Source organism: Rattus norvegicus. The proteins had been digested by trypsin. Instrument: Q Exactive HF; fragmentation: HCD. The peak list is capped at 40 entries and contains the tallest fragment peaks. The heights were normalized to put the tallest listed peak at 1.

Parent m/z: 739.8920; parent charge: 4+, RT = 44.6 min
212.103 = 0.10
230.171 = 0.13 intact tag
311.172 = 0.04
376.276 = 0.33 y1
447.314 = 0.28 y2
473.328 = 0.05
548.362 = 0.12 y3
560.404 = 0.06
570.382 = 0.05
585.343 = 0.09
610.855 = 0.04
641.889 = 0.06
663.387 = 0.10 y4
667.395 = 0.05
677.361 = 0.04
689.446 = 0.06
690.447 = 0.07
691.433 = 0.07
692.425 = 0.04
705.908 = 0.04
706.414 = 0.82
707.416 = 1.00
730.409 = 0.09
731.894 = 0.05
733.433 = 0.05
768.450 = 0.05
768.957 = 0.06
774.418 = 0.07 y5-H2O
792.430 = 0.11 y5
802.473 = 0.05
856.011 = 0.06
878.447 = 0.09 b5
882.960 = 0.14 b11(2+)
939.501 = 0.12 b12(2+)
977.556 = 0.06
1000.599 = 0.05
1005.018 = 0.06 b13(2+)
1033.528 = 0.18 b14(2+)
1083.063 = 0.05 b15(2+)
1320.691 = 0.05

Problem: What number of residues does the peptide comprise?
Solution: It has 20 residues.

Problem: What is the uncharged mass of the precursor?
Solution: Result 2955.539 Da; calc: (m/z − 1.00728) × 4.

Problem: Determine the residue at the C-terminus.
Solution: Residue: lysine (K).

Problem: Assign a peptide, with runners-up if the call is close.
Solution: [TMT6plex]-VQYEEVAEK[TMT6plex]DDLMGVEDTAK[TMT6plex] (prob. 99%)

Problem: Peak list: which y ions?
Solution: y1, y2, y3, y4 and y5.

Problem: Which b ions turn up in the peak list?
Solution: b5, b11, b12, b13, b14 and b15.